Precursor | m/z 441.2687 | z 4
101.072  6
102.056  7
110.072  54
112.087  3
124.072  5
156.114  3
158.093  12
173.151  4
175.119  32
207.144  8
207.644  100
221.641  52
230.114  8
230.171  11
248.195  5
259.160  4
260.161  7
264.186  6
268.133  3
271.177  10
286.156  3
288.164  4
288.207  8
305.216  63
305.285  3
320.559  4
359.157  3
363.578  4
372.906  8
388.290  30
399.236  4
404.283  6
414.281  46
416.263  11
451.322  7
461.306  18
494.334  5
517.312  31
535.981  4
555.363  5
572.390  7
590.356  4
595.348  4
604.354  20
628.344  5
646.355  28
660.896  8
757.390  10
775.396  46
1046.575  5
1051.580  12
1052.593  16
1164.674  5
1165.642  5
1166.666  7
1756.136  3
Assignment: (+304.21)-HLK(+304.21)EETQLR
Confidence in the match: very high
Other possibilities: nothing close
Formula: C65[13C]14H134N18[15N]4O22
Calculated monoisotopic mass: 1761.0394 Da
Explained intensity: 62%
Protein match: Protein RUFY3 (Rufy3, Q9D394)
Position in protein: 348-356
Species: Mus musculus
Precursor neutral mass: 1761.046 Da
Residues the ladder does not order: none
Matched peaks:
| m/z | ion |
|---|---|
| 101.07 | imm. Q |
| 102.06 | imm. E |
| 110.07 | imm. H |
| 112.09 | imm. R-NH3 |
| 158.09 | y1-NH3 |
| 175.12 | y1 |
| 221.64 | b1^2 |
| 230.11 | TQ internal |
| 259.16 | y4^2 |
| 271.18 | y2-NH3 |
| 288.21 | y2 |
| 305.22 | whole tag |
| 359.16 | ETQ internal |
| 372.91 | b4^3 |
| 399.24 | y3-NH3 |
| 414.28 | a1 |
| 416.26 | y3 |
| 494.33 | b3^2 |
| 517.31 | y4 |
| 555.36 | b2 |
| 595.35 | y7-H2O^2 |
| 604.35 | y7^2 |
| 628.34 | y5-H2O |
| 646.36 | y5 |
| 660.90 | y8^2 |
| 757.39 | y6-H2O |
| 775.40 | y6 |

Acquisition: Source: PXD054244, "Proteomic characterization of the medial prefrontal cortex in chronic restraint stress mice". Source organism: Mus musculus. Conditions of this sample: material: medial prefrontal cortex. Digested with trypsin. Instrument used: Orbitrap Fusion Lumos.